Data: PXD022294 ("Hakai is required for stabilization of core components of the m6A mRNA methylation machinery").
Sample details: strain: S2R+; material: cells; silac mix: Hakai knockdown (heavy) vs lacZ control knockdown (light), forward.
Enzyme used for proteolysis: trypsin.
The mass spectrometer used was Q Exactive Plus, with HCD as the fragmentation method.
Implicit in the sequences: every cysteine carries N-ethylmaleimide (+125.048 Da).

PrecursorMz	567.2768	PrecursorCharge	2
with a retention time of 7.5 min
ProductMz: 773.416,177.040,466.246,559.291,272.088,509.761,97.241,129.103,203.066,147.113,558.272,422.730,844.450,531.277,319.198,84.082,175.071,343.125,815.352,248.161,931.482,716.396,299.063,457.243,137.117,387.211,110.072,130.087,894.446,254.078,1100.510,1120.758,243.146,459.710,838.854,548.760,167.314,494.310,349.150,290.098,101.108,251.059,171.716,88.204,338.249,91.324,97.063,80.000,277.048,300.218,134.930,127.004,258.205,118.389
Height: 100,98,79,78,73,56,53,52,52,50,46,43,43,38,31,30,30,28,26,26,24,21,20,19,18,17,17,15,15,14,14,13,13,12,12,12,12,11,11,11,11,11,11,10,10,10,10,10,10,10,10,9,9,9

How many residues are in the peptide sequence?
Its length is 12 residues.

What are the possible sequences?
DSSAGGKPDATK - 0.99

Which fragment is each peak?
147.113 (y1), 248.161 (y2), 319.198 (y3), 531.277 (y5), 716.396 (y7), 773.416 (y8), 387.211 (y8^2+), 844.450 (y9), 422.730 (y9^2+), 931.482 (y10), 466.246 (y10^2+), 509.761 (y11^2+), 203.066 (b2), 290.098 (b3), 815.352 (b9), 129.103 (y1-H2O), 130.087 (y1-NH3), 457.243 (y10-H2O^2+), 272.088 (b3-H2O), 343.125 (b4-H2O), 175.071 (a2), 558.272 (precursor-H2O^2+), 243.146 (GGK internal), 84.082 (Imm-K-NH3), 101.108 (Imm-K)

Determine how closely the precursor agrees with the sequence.
We calculate m/z 567.2753, so the error is +2.7 ppm.

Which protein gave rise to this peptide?
LD08195p (Unc-76, Q9W525), residues 48 to 59.

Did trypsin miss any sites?
No missed sites.

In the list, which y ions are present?
y1, y2, y3, y5, y7, y8, y9, y10 and y11.